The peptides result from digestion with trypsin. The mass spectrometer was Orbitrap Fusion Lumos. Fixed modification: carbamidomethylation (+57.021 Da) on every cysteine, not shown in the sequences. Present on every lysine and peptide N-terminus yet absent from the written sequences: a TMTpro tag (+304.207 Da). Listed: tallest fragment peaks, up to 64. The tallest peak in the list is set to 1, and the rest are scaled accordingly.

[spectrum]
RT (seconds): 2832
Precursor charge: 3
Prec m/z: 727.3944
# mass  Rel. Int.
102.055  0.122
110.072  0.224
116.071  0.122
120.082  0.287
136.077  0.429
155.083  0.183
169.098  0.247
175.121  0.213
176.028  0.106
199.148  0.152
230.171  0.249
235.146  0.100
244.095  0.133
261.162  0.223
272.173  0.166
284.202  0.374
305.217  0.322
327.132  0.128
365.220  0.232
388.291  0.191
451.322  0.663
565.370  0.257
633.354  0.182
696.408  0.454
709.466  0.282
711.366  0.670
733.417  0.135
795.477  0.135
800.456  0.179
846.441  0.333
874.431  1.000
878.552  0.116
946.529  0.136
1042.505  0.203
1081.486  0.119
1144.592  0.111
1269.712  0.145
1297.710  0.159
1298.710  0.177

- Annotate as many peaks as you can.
  y1 (451.322); y2 (565.370); y3 (696.408); y4 (795.477); b4 (711.366); b5 (874.431); a5 (846.441); internal EGG (244.095); imm(E) (102.055); imm(Y) (136.077); whole tag (305.217)

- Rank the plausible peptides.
  YEGGYPALTEVMNK 0.99